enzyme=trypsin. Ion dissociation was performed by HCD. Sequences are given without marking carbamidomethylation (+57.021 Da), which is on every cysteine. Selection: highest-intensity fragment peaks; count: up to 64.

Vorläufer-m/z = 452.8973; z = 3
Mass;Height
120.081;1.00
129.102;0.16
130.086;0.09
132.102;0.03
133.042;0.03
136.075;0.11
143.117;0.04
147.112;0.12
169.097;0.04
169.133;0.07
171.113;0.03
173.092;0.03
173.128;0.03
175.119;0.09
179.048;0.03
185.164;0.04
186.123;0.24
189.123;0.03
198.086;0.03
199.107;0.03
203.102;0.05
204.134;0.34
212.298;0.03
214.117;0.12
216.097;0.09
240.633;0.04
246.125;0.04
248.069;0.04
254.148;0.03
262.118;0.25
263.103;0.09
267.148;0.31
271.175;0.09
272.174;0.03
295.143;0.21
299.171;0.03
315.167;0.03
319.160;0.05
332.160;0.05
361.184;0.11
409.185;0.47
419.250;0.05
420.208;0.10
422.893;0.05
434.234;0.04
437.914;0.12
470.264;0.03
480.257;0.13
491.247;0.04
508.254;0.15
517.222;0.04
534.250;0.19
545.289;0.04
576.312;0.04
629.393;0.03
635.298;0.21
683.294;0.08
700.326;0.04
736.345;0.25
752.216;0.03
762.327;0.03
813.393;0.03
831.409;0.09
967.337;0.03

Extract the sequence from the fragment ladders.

At charge 3+, a precursor m/z of 452.8973 gives a neutral mass of 1355.670 Da.

y series, C-terminal end first, starting from the mass of water plus a proton (19.018):
y1 147.112: +128.094 = K
y2 204.134: +57.022 = G
y3 319.160: +115.026 = D
y4 420.208: +101.048 = T
y5 534.250: +114.042 = N
y6 635.298: +101.048 = T
y7 736.345: +101.047 = T
Intact peptide (MH+) less the final y ion: 620.33 = a gap that this step does not resolve

Start at 1.007 (a proton) and follow the b series from the N-terminus:
b2 295.143: +294.136 = possibly F + F
b3 409.185: +114.042 = N
b4 508.254: +99.069 = V

b 508.254 plus y 736.345 differs from the neutral mass plus two protons by 113.09 = L/I

So far the sequence reads <294.136>NVLTTNTDGK, with masses in place of the unread parts. L stands for leucine or isoleucine, which have the same mass.

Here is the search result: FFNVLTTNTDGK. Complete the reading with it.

294.136 = FF (calculated 294.137)
The whole peptide comes to 1355.672 Da, against 1355.670 measured.

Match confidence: firm, 99%
Fragment matches: 120.081 -> imm F, 129.102 -> y1-H2O, 130.086 -> y1-NH3, 147.112 -> y1, 186.123 -> y2-H2O, 198.086 -> internal TN-H2O, 203.102 -> internal TT, 204.134 -> y2, 214.117 -> internal NV, 216.097 -> internal TN, 262.118 -> internal FN, 267.148 -> a2, 295.143 -> b2, 319.160 -> y3, 361.184 -> internal FNV, 409.185 -> b3, 420.208 -> y4, 480.257 -> a4, 508.254 -> b4, 517.222 -> y5-NH3, 534.250 -> y5, 635.298 -> y6, 736.345 -> y7